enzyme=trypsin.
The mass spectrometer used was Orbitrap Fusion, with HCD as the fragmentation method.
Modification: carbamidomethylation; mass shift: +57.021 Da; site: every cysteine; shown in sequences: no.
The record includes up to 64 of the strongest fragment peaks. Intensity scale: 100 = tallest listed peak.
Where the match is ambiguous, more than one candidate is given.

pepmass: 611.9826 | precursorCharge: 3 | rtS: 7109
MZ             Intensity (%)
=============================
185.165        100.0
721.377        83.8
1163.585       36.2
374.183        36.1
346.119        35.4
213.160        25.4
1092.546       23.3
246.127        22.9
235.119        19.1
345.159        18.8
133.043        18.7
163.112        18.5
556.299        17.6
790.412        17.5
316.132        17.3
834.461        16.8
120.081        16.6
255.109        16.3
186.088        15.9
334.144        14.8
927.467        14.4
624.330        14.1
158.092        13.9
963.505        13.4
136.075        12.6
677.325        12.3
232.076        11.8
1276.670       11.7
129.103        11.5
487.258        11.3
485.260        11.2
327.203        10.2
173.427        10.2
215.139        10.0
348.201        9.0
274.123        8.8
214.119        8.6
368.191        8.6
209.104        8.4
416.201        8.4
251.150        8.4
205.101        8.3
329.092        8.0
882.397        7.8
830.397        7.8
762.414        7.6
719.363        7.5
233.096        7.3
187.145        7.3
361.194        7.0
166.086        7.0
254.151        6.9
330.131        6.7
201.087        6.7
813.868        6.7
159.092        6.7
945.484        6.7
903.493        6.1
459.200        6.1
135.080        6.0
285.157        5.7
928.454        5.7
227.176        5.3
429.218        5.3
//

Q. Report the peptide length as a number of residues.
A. Residue count: 16.

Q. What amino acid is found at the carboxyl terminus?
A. Phenylalanine, F.

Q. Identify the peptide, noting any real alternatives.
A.
#1 LVNACLAEELPHIHAF (0.99)

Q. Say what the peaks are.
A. 166.086 is y1, 374.183 is y3, 624.330 is y5, 721.377 is y6, 361.194 is y6++, 834.461 is y7, 963.505 is y8, 1092.546 is y9, 1163.585 is y10, 1276.670 is y11, 213.160 is b2, 327.203 is b3, 790.412 is b14-H2O++, 185.165 is a2, 158.092 is int NA-CO, 186.088 is int NA, 201.087 is int AE, 209.104 is int HA, 214.119 is int VN, 232.076 is int AC, 235.119 is int PH, 246.127 is int CL-CO, 251.150 is int HI, 274.123 is int CL, 285.157 is int VNA, 330.131 is int AEE, 345.159 is int ACL, 346.119 is int NAC, 348.201 is int LPH, 459.200 is int NACL, 485.260 is int PHIH, 556.299 is int PHIHA, 120.081 is immonium F, 133.043 is immonium C(cam)